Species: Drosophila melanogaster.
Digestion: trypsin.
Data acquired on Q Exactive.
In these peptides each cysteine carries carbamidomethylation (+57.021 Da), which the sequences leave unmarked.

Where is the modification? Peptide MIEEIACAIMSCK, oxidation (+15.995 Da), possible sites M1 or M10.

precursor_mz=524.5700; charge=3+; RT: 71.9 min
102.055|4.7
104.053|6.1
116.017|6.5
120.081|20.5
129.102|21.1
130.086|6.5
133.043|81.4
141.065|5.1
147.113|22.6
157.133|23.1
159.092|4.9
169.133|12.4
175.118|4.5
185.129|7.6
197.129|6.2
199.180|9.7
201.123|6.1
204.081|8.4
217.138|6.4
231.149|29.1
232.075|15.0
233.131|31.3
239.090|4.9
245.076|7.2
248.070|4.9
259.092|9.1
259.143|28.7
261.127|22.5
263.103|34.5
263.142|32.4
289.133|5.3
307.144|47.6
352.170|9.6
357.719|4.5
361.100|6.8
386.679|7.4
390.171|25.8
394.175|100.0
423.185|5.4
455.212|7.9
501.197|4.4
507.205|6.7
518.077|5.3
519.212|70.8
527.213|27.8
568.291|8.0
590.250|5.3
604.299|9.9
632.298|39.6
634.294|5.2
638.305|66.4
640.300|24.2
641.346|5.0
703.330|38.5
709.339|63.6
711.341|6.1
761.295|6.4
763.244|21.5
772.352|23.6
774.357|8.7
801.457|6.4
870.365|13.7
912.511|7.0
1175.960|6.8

Placement on M1 fits b4 at 519.212, y5 at 638.305 and y6 at 709.339; placement on M10 does not. The location is M1: M(ox)IEEIACAIMSCK.

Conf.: very strong
Assigned peaks: y3 394.18; imm(C(cam)) 133.04; b4 519.21; y5 638.31; y6 709.34; y2 307.14; b5 632.30; b6 703.33; a2 233.13; b3 390.17; int IA-CO 157.13; y1 147.11; b2 261.13; y1-H2O 129.10; int AC 232.08; a5 604.30; int EE 259.09; int AC-CO 204.08; b4-CH4SO 455.21; int IA 185.13; y4-H2O 507.21; y1-NH3 130.09; b2-CH4SO 197.13; imm(M) 104.05; y2-H2O 289.13; int SC 248.07; imm(E) 102.06; b4-H2O 501.20